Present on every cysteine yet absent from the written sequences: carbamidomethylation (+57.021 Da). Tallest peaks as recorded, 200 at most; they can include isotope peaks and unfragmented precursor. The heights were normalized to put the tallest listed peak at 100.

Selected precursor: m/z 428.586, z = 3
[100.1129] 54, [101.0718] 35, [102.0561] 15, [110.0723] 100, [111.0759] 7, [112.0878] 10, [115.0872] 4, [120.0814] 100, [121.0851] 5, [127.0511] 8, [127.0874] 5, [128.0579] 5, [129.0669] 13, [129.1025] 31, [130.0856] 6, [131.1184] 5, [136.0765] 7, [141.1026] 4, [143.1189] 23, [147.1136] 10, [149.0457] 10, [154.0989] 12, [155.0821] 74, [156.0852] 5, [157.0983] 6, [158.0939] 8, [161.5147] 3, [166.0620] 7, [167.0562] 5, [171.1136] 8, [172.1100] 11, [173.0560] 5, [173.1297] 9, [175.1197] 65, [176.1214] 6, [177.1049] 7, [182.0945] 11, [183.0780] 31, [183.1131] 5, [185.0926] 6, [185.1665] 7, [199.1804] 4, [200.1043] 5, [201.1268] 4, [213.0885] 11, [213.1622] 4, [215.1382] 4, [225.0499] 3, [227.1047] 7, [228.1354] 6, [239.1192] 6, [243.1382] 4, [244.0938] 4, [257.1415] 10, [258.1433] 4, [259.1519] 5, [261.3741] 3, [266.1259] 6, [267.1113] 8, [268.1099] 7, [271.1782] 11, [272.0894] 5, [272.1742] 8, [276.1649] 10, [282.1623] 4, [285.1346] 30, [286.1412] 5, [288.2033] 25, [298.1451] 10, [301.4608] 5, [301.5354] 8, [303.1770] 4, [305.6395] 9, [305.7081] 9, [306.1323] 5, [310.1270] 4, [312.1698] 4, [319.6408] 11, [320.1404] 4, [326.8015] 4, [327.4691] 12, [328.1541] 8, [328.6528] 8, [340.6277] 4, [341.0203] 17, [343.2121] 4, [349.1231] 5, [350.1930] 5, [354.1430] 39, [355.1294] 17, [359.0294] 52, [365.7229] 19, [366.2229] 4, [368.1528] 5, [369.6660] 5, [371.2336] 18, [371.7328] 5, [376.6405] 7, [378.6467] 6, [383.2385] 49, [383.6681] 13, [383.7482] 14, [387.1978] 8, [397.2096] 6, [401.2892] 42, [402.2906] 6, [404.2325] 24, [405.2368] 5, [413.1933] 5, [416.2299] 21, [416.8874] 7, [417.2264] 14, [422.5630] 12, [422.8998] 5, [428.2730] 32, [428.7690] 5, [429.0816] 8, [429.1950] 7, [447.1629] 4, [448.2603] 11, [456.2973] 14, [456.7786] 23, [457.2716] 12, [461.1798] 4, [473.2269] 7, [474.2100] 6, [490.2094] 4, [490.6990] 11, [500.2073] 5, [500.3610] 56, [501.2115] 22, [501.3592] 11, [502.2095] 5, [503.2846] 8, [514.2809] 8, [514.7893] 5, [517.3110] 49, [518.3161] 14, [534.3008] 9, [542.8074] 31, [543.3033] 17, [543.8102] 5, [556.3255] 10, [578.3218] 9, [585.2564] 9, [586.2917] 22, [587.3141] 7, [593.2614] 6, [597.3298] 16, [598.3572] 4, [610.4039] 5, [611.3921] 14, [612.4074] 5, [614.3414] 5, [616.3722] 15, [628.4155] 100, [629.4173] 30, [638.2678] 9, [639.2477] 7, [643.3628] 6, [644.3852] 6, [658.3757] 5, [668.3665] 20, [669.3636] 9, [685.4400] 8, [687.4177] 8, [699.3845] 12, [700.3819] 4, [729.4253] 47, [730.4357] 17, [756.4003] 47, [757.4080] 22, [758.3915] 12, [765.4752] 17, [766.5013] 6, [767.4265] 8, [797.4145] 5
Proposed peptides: {"KIEPEAVLQTR": "90%"}
Mods: none | Theoretical neutral mass: 1282.7245 Da | Intensity explained: 15% | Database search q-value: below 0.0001 | Protein: Band 4.1-like protein 1 (EPB41L1, Q9H4G0) | Taxon: Homo sapiens | Observed mass: 1282.736 Da | Residues whose order the peaks leave open: I2-E3, P4-E5
Marked peaks:
mz,ion
101.07,imm(Q)
102.06,imm(E)
112.09,imm(R-NH3)
158.09,y1-NH3
175.12,y1
176.12,y1+i
276.16,y2
371.23,b3
387.20,y3-NH3
404.23,y3
405.24,y3+i
448.26,y8-H2O²⁺
517.31,y4
518.32,y4+i
578.32,y10²⁺
597.33,b5
616.37,y5
668.37,b6
669.36,b6+i
687.42,y6
767.43,b7
Likely also present: QAGDFHQVIIR/3 at m/z 428.57, with b2 200.10, y2 288.20, y3 401.29, y4 500.36, y5 628.42, y6 765.48

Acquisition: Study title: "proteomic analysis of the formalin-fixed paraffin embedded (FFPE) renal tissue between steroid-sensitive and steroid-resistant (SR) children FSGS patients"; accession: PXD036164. Organism of origin: Homo sapiens. Proteolysis: trypsin. Recorded with HCD fragmentation (instrument: Q Exactive HF).